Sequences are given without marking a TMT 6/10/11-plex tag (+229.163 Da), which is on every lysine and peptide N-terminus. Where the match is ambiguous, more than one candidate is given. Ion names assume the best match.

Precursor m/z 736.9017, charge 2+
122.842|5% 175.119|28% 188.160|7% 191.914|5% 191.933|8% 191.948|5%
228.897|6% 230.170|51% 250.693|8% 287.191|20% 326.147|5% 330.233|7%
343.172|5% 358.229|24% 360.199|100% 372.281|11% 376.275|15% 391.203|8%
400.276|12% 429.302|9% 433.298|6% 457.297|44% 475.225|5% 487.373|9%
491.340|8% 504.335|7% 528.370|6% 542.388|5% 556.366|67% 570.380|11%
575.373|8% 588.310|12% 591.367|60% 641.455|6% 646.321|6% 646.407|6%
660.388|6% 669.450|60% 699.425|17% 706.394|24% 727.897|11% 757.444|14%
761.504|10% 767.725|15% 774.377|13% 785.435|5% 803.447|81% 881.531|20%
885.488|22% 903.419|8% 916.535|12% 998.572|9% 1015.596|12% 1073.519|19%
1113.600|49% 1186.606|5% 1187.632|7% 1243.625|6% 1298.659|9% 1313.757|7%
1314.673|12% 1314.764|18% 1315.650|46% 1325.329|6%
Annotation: y1 at 175.119; y3 at 360.199; y4 at 475.225; y5 at 588.310; y7 at 774.377; y8 at 903.419; y10 at 1073.519; y11 at 1186.606; b1 at 287.191; b2 at 400.276; b3 at 457.297; b4 at 570.380; b5 at 699.425; b7 at 885.488; b8 at 998.572; b9 at 1113.600; y3-NH3 at 343.172; a2 at 372.281; a3 at 429.302; a4 at 542.388; precursor-H2O 2+ at 727.897; tag ion at 230.170
Proposed sequence: GIGLEGEIDGQR
Confidence: very strong
Mods: only the fixed ones | Elemental formula: C59[13C]4H106N17[15N]O22 | Monoisotopic mass: 1471.7834 Da | Mass error: +3.7 ppm | Intensity explained: 41% | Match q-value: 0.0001 | Observed mass: 1471.789 Da

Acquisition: The sample originates from Lacticaseibacillus rhamnosus. Protein digestion was performed with trypsin. MS/MS fragmentation: HCD.